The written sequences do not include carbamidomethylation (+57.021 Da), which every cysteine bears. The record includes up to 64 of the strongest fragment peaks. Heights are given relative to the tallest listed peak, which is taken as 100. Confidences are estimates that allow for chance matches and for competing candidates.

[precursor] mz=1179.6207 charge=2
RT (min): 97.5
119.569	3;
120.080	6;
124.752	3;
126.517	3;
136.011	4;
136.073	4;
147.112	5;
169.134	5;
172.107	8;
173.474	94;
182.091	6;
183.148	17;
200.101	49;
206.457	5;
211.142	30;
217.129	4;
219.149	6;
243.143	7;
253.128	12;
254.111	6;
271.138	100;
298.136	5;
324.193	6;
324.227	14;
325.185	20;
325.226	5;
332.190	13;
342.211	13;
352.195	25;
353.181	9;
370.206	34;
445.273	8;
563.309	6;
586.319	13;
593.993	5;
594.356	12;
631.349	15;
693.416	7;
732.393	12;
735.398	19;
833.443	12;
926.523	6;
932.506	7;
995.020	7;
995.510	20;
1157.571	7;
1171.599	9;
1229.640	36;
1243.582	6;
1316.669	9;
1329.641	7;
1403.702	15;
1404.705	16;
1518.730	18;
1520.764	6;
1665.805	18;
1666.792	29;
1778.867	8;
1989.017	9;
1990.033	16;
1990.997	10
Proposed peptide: QAAVPLIFDSSPAEVTTWLNAK
Est. probability: 0.99
Mods: none; Elemental formula: C108H168N26O33; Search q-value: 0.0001; Precursor neutral mass: 2357.227 Da; Order not fixed by the main ion series: Q1-A2, P5-L6, P12-E14, N20-A21
Peak labels:
119.569	3 ?;
120.080	6 F immonium;
124.752	3 ?;
126.517	3 ?;
136.011	4 ?;
136.073	4 ?;
147.112	5 y1;
169.134	5 ?;
172.107	8 a2;
173.474	94 ?;
182.091	6 b2-H2O;
183.148	17 int(PL-CO);
200.101	49 b2;
206.457	5 ?;
211.142	30 int(PL);
217.129	4 ?;
219.149	6 ?;
243.143	7 a3;
253.128	12 b3-H2O;
254.111	6 b3-NH3;
271.138	100 b3;
298.136	5 int(PAE);
324.193	6 ?;
324.227	14 int(PLI);
325.185	20 ?;
325.226	5 ?;
332.190	13 y3;
342.211	13 a4;
352.195	25 b4-H2O;
353.181	9 b4-NH3;
370.206	34 b4;
445.273	8 y4;
563.309	6 b6-NH3;
586.319	13 int(PLIFD);
593.993	5 ?;
594.356	12 ?;
631.349	15 y5;
693.416	7 b7;
732.393	12 y6;
735.398	19 ?;
833.443	12 y7;
926.523	6 ?;
932.506	7 y8;
995.020	7 y18^2+;
995.510	20 ?;
1157.571	7 ?;
1171.599	9 ?;
1229.640	36 y11;
1243.582	6 ?;
1316.669	9 y12;
1329.641	7 ?;
1403.702	15 y13;
1404.705	16 y13 isotope;
1518.730	18 y14;
1520.764	6 ?;
1665.805	18 y15;
1666.792	29 ?;
1778.867	8 y16;
1989.017	9 y18;
1990.033	16 y18 isotope;
1990.997	10 ?

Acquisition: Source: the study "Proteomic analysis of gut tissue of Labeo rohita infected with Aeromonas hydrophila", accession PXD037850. The analysed material came from Labeo rohita. The sample: material: intestine tissue; treatment: vehicle (PBS injection); time: 48 hours post infection. For digestion, trypsin was used. The mass spectrometer used was Orbitrap Fusion, with HCD as the fragmentation method.